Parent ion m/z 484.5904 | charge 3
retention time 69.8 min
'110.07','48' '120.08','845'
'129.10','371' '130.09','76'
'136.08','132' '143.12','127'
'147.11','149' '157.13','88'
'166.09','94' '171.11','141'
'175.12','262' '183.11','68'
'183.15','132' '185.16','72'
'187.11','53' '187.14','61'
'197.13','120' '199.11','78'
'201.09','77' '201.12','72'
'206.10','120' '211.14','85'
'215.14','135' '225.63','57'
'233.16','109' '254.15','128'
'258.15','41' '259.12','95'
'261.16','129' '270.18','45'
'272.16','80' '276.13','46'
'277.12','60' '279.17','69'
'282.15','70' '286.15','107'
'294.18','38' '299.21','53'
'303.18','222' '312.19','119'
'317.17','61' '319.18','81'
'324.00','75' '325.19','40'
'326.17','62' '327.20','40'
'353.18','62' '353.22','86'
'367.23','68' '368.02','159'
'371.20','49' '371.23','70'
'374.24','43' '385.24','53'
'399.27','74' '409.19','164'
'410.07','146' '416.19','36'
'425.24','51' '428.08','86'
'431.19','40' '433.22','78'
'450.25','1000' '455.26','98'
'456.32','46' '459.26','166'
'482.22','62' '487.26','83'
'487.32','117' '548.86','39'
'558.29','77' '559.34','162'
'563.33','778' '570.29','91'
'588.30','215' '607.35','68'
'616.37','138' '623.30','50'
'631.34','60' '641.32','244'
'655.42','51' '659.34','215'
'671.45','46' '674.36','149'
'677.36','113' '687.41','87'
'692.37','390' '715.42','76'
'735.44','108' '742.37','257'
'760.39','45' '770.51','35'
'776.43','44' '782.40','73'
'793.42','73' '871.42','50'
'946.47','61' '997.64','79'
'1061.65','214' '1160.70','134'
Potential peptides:
1. TPIFEATELFQR (prob. 0.99)
PTMs: none
Elemental formula: C67H102N16O20
Theoretical neutral mass: 1450.7456 Da
Precursor error: +2.6 ppm
Matched intensity: 51%
Order taken from the database: T1-P2
Ion assignments:
  120.08 imm. F
  171.11 a2
  175.12 y1
  183.15 int PI-CO
  199.11 b2
  201.09 int EA
  211.14 int PI
  225.63 y3++
  233.16 int IF-CO
  261.16 int IF
  276.13 int FQ
  277.12 int FE
  286.15 y2-NH3
  294.18 b3-H2O
  303.18 y2
  312.19 b3
  433.22 y3-NH3
  450.25 y3
  459.26 b4
  487.26 int PIFE
  558.29 int PIFEA
  563.33 y4
  570.29 b5-H2O
  588.30 b5
  631.34 a6
  659.34 b6
  674.36 y5-H2O
  692.37 y5
  742.37 b7-H2O
  760.39 b7
  793.42 y6
  871.42 b8-H2O

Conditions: Sonication lysis, ultracentrifugation into soluble and membrane fractions, RapiGest, reduction/alkylation, Trypsin/LysC digestion, C18 stage tip; nanoLC C18 150 min gradient on Orbitrap Exploris 480, DDA top10 HCD. Digested with trypsin. The instrument in this experiment was Orbitrap Exploris 480.